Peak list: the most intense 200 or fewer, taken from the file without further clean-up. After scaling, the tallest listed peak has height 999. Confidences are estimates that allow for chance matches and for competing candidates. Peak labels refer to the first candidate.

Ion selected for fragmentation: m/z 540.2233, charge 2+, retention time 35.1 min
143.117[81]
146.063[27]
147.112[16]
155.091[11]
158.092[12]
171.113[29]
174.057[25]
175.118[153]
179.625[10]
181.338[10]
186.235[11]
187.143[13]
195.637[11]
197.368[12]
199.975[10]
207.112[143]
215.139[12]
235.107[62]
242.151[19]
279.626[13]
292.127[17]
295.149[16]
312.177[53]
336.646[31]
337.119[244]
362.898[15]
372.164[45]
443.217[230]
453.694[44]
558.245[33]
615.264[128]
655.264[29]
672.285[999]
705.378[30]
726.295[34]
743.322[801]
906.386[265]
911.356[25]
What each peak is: 146.063 is a1, 158.092 is y1-NH3, 174.057 is b1, 175.118 is y1, 207.112 is int. YA-CO, 235.107 is int. YA, 279.626 is y4++, 292.127 is int. YAG, 295.149 is y2-NH3, 312.177 is y2, 336.646 is y6++, 337.119 is b2, 372.164 is y7++, 443.217 is y3, 453.694 is y8++, 558.245 is y4, 615.264 is y5, 655.264 is y6-NH3, 672.285 is y6, 726.295 is y7-NH3, 743.322 is y7, 906.386 is y8
Best candidate: (ac)-MYAGGDMHR 0.99
Chemical formula: C44H66N14O14S2
Calculated monoisotopic mass: 1078.4324 Da
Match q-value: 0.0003

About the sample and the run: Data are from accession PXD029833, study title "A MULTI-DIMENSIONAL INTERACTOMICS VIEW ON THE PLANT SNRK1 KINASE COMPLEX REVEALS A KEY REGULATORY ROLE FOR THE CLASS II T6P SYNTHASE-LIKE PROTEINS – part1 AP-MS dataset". Sample species: Arabidopsis thaliana. The digesting enzyme was trypsin.